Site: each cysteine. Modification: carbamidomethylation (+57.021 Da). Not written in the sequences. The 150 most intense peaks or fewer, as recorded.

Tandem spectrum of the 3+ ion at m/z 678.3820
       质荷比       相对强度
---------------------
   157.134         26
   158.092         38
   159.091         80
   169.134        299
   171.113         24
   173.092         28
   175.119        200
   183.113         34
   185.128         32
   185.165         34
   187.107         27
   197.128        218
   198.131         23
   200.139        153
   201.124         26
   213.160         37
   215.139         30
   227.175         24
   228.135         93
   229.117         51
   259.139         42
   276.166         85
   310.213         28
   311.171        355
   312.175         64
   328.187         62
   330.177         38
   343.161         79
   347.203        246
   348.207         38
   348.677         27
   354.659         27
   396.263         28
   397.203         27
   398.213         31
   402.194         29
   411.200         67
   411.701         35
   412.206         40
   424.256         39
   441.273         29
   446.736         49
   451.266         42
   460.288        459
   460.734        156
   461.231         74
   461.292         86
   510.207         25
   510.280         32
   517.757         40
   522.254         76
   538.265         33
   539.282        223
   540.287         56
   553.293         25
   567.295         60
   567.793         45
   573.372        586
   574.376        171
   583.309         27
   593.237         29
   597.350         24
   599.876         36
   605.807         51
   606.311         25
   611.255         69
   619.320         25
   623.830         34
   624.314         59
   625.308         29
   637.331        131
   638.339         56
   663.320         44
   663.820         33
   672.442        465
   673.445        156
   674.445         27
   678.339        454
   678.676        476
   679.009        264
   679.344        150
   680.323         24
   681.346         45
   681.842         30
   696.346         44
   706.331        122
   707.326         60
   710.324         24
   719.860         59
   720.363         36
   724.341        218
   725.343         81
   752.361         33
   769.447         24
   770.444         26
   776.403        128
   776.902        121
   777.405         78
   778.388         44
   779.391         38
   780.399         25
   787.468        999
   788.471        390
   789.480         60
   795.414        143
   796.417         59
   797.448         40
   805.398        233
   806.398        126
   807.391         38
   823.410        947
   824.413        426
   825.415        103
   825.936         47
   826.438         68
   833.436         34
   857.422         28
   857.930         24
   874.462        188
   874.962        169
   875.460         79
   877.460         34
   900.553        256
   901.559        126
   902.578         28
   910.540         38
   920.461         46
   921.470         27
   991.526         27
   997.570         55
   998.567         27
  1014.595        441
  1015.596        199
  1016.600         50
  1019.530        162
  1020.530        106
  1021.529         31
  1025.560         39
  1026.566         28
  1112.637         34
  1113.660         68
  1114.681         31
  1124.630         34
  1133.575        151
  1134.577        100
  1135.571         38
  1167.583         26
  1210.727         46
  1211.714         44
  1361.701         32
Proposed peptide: WGEHTLVPVNIDVLLATR
ID confidence: fairly high
Not ruled out: none close
Elemental formula: C93H149N25O26; Error: +6.7 ppm; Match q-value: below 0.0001; Protein match: Tellurium resistance protein (Partial match) (FRAAL5606, Q0RE72); Protein's organism: Frankia alni; Measured neutral mass: 2032.124 Da
What each peak is:
LA-28 internal	157.134
y1-17	158.092
immonium W	159.091
VP-28 internal	169.134
AT internal	173.092
y1	175.119
LA internal	185.128
LV-28 internal	185.165
VP internal	197.128
VP internal M+1	198.131
NI-28 internal	200.139
ID-28 internal	201.124
LV internal	213.160
TL internal	215.139
LL internal	227.175
NI internal	228.135
ID internal	229.117
y2-17	259.139
y2	276.166
LVP internal	310.213
PVN internal	311.171
PVN internal M+1	312.175
IDV internal	328.187
y3-17	330.177
NID internal	343.161
y3	347.203
y3 M+1	348.207
PVNI internal	424.256
IDVL internal	441.273
HTLV internal	451.266
y4	460.288
b8^2+	460.734
y4 M+1	461.292
b4	510.207
PVNID internal	539.282
PVNID internal M+1	540.287
b10^2+	567.295
b10^2+ M+1	567.793
y5	573.372
y5 M+1	574.376
y11-17^2+	597.350
b5	611.255
b11^2+	623.830
y6	672.442
y6 M+1	673.445
y6 M+2	674.445
b12^2+	681.346
b12^2+ M+1	681.842
a6	696.346
b6-18	706.331
b6	724.341
b6 M+1	725.343
y7-17	770.444
y7	787.468
y7 M+1	788.471
y7 M+2	789.480
a7	795.414
a7 M+1	796.417
b7-18	805.398
b7-18 M+1	806.398
b7	823.410
b7 M+1	824.413
b7 M+2	825.415
y8	900.553
y8 M+1	901.559
b8	920.461
b8 M+1	921.470
y9-17	997.570
y9-17 M+1	998.567
y9	1014.595
y9 M+1	1015.596
y9 M+2	1016.600
b9	1019.530
b9 M+1	1020.530
b9 M+2	1021.529
y10	1113.660
b10	1133.575
b10 M+1	1134.577
b10 M+2	1135.571

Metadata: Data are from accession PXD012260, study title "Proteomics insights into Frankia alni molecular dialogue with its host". The sample was prepared from Frankia alni ACN14a. Sample details: strain: ACN14a. Peptides were generated by digestion with trypsin. MS used: Q Exactive.